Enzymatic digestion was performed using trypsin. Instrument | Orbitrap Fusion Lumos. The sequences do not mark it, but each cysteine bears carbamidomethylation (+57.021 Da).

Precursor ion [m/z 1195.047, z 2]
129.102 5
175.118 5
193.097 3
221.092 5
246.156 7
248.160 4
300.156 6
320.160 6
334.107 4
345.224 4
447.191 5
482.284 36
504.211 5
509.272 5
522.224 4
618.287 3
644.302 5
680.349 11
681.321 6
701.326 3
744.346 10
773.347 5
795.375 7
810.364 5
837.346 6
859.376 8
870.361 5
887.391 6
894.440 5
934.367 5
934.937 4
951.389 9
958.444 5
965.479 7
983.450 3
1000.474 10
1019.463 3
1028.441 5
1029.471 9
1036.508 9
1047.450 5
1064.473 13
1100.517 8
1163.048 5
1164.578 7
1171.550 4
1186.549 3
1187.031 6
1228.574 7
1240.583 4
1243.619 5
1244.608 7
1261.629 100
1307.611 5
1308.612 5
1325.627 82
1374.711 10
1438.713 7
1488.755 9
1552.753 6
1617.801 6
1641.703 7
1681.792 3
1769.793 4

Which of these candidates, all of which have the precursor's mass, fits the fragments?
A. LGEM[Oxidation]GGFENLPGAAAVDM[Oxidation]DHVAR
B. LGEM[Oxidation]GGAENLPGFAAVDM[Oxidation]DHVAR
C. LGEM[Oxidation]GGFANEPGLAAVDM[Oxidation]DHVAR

Answer: A, LGEM[Oxidation]GGFENLPGAAAVDM[Oxidation]DHVAR. In terms of matched b and y ions, the counts are 21 for A, 13 for B and 13 for C.

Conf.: 99%
Assigned peaks: y1+ (175.118), y2+ (246.156), y3+ (345.224), y4+ (482.284), y6+ (744.346), y7+ (859.376), y8+ (958.444), y9+ (1029.471), y10+ (1100.517), y11+ (1171.550), y12+ (1228.574), y13+ (1325.627), y14+ (1438.713), y15+ (1552.753), y16+ (1681.792), b3+ (300.156), b4+ (447.191), b5+ (504.211), b8+ (837.346), b9+ (951.389), b10+ (1064.473), y6-CH4SO+ (680.349), y7-CH4SO+ (795.375), y8-CH4SO+ (894.440), y9-CH4SO+ (965.479), y12-CH4SO+ (1164.578), y13-CH4SO+ (1261.629), y13-H2O+ (1307.611), y13-NH3+ (1308.612), y14-CH4SO+ (1374.711), y15-CH4SO+ (1488.755), y16-CH4SO+ (1617.801), y18-NH3++ (934.937), b7-CH4SO+ (644.302), b8-CH4SO+ (773.347), b9-CH4SO+ (887.391), b9-NH3+ (934.367), b10-CH4SO+ (1000.474), b10-NH3+ (1047.450), precursor-CH4SO++ (1163.048), internal-GEM[Oxidation] (334.107)